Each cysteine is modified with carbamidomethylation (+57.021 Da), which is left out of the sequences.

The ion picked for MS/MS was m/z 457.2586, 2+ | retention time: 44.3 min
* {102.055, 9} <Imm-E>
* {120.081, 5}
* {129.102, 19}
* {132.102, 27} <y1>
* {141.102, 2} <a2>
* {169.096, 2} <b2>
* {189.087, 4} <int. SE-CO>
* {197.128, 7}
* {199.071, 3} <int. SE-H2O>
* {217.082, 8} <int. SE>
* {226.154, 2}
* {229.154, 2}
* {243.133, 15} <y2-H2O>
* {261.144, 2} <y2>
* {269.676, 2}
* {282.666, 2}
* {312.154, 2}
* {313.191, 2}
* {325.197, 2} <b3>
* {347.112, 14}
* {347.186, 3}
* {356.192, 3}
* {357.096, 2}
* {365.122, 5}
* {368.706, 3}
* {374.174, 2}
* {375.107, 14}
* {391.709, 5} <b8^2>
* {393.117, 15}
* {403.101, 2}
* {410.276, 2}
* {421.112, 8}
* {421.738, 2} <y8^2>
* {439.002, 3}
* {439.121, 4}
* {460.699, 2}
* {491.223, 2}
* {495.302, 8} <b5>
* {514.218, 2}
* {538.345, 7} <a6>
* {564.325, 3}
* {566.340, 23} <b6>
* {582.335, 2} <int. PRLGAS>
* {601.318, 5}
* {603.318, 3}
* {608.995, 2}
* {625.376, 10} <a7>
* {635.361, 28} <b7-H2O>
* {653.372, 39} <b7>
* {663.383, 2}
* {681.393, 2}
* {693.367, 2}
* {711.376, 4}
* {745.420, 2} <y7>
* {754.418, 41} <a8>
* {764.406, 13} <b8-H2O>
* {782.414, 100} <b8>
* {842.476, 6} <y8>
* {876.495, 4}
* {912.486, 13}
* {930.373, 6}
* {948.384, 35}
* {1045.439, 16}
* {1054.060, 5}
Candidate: APRLGASEI (prob. 0.99)
Modifications: none; Theoretical neutral mass: 912.5029 Da; Bond coverage: 7 of 8; Protein: Low-density lipoprotein receptor class A domain-containing protein 4 (LDLRAD4, O15165); Protein's organism: Homo sapiens; Neutral mass: 912.503 Da

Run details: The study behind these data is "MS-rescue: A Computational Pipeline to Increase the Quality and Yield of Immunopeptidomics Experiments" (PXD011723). The sample was obtained from Homo sapiens. The peptides were not produced by a protease digestion step. The spectra were recorded on Orbitrap Fusion Lumos.